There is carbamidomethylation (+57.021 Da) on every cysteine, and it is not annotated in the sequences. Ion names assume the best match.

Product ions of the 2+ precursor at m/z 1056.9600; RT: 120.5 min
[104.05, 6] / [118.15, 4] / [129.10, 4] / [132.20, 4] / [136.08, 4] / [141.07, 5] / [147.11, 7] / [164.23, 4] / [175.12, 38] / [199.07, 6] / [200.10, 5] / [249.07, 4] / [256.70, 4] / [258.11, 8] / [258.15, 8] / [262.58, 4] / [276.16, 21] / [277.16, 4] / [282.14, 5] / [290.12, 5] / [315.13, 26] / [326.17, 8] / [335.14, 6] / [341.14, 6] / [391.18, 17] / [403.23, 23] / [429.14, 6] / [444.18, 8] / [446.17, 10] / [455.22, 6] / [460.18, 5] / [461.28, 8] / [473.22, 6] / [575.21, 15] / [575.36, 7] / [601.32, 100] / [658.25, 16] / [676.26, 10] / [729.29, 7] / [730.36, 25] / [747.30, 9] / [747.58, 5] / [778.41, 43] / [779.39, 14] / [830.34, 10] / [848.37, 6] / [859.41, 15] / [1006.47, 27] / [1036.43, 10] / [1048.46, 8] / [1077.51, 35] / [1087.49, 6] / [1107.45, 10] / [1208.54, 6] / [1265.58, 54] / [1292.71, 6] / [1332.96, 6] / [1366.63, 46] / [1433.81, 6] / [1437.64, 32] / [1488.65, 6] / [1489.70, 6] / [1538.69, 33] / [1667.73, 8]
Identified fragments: 147.11 [y1]; 276.16 [y2]; 391.18 [y3]; 601.32 [y5]; 730.36 [y6]; 859.41 [y7]; 1006.47 [y8]; 1077.51 [y9]; 1208.54 [y10]; 1265.58 [y11]; 1366.63 [y12]; 1437.64 [y13]; 1538.69 [y14]; 1667.73 [y15]; 446.17 [b4]; 575.21 [b5]; 676.26 [b6]; 747.30 [b7]; 1107.45 [b11]; 129.10 [y1-H2O]; 258.15 [y2-H2O]; 429.14 [b4-NH3]; 658.25 [b6-H2O]; 729.29 [b7-H2O]; 830.34 [b8-H2O]; 290.12 [a3]; 1048.46 [prec-NH3 2+]; 200.10 [int. AQ]; 258.11 [int. QE]; 315.13 [int. N(deam)AQ]; 326.17 [int. PID]; 455.22 [int. EPID]; 104.05 [immonium M]
Plausible peptides:
- MN(deam)AQETATGMAFEEPIDEK - good
- MNAQ(deam)ETATGMAFEEPIDEK - speculative
Mods: deamidation on N2
Monoisotopic mass: 2111.9027 Da
Error: +1.3 ppm
Matched intensity: 69%
Protein match: 17S U2 SnRNP complex component HTATSF1 (HTATSF1, O43719)
Residues: 411-429
Order not shown by the fragments: M1-Q4, P15-I16

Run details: In terms of species, the sample is from Homo sapiens. Experimental condition: material: cell line. The digest was prepared with trypsin. The spectra were recorded with HCD fragmentation.